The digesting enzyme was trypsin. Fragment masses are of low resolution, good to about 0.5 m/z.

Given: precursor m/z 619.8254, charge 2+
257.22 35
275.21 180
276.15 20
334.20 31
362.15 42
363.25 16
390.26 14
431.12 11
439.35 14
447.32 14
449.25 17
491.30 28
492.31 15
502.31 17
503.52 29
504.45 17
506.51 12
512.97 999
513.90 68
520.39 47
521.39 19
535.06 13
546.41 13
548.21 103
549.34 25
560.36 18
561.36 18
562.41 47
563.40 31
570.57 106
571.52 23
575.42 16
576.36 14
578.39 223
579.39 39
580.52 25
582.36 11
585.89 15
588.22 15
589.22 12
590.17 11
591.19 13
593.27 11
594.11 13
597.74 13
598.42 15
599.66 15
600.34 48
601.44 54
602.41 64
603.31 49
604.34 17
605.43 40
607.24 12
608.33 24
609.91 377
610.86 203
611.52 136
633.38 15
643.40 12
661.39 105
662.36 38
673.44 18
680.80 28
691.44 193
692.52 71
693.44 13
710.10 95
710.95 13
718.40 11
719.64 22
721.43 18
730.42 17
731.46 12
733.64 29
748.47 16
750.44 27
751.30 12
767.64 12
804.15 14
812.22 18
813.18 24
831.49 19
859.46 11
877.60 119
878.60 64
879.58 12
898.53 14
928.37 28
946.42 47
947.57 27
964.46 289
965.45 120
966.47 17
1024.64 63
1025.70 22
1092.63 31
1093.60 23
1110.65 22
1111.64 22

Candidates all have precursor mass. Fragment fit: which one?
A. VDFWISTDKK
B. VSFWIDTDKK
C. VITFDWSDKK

Answer: A
Totals of matched b and y ions: 17 for A, 12 for B and 8 for C.

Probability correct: 99%
Peak annotations: [(257.22, "y2-H2O"), (275.21, "y2"), (334.20, "a3"), (362.15, "b3"), (491.30, "y4"), (512.97, "y8 2+"), (520.39, "a4"), (548.21, "b4"), (549.34, "b4 isotope"), (570.57, "y9 2+"), (578.39, "y5"), (579.39, "y5 isotope"), (661.39, "b5"), (662.36, "b5 isotope"), (691.44, "y6"), (692.52, "y6 isotope"), (877.60, "y7"), (878.60, "y7 isotope"), (946.42, "b8-H2O"), (947.57, "b8-H2O isotope"), (964.46, "b8"), (965.45, "b8 isotope"), (1024.64, "y8"), (1025.70, "y8 isotope"), (1092.63, "b9"), (1093.60, "b9 isotope")]